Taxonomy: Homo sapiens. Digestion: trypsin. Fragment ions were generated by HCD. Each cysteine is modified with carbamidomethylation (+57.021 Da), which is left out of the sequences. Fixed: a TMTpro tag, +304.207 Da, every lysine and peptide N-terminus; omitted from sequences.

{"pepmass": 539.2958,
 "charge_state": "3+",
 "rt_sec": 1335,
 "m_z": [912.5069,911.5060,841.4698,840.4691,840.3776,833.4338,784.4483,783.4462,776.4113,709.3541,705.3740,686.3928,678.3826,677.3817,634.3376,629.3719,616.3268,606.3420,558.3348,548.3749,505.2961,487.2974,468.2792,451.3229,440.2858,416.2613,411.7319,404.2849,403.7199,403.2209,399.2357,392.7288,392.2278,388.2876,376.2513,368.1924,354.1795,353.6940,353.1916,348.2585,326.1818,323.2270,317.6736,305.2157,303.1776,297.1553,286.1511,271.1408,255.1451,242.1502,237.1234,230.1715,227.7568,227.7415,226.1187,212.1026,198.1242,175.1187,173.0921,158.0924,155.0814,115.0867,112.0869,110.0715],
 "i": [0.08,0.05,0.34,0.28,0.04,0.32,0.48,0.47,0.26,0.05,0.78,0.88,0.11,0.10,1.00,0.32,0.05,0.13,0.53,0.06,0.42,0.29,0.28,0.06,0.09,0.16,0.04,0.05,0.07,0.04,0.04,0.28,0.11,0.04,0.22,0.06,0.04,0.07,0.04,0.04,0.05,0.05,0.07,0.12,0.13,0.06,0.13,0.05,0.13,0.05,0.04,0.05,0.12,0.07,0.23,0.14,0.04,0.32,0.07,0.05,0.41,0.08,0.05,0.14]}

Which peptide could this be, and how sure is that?
AEEAAGPGAAALQR
Reliability: 0.99

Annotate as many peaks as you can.
112.0869: imm. R-NH3; 155.0814: int GP; 158.0924: y1-NH3; 175.1187: y1; 212.1026: int GPG; 226.1187: int AGP; 242.1502: int LQ; 271.1408: int GAAA; 286.1511: y2-NH3; 297.1553: int AAGP; 303.1776: y2; 305.2157: intact tag; 348.2585: a1; 368.1924: int PGAAA; 376.2513: b1; 392.2278: y8^2; 399.2357: y3-NH3; 416.2613: y3; 487.2974: y4; 505.2961: b2; 558.3348: y5; 606.3420: a3; 616.3268: b3-H2O; 629.3719: y6; 634.3376: b3; 677.3817: a4; 686.3928: y7; 705.3740: b4; 776.4113: b5; 783.4462: y8; 784.4483: y8 13C; 833.4338: b6; 840.4691: y9; 911.5060: y10

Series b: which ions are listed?
b1, b2, b3, b4, b5 and b6.